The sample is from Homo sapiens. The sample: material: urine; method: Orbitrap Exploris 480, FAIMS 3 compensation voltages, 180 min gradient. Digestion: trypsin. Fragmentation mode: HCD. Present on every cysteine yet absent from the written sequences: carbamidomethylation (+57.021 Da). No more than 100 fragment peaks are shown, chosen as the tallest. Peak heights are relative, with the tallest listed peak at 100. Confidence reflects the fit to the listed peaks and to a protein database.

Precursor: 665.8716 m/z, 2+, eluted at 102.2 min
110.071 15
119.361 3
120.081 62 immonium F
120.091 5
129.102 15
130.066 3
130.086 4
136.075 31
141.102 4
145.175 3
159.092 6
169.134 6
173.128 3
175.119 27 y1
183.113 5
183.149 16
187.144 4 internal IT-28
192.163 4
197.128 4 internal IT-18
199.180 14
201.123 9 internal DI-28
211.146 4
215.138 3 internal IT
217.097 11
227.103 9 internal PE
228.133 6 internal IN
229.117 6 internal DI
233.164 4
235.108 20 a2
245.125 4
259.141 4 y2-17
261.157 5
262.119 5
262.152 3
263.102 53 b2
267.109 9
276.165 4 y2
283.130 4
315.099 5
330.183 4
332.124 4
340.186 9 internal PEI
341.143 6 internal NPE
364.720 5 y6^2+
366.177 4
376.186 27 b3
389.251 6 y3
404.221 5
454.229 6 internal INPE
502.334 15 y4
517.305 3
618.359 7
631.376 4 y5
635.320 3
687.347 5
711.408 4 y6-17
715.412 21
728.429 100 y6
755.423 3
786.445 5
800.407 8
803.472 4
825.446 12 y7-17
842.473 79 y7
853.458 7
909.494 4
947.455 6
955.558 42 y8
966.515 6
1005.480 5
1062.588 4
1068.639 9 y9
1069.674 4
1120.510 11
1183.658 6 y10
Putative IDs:
#1 FDIINPEIITR, probability 0.99
Modifications: none | Monoisotopic mass: 1329.7293 Da | Precursor mass error: -0.5 ppm | Matched intensity: 63% | Bond coverage: 10 of 10 | Protein: Cholesteryl ester transfer protein (CETP, P11597) | Organism: Homo sapiens | Cleavage: one end was not made by the enzyme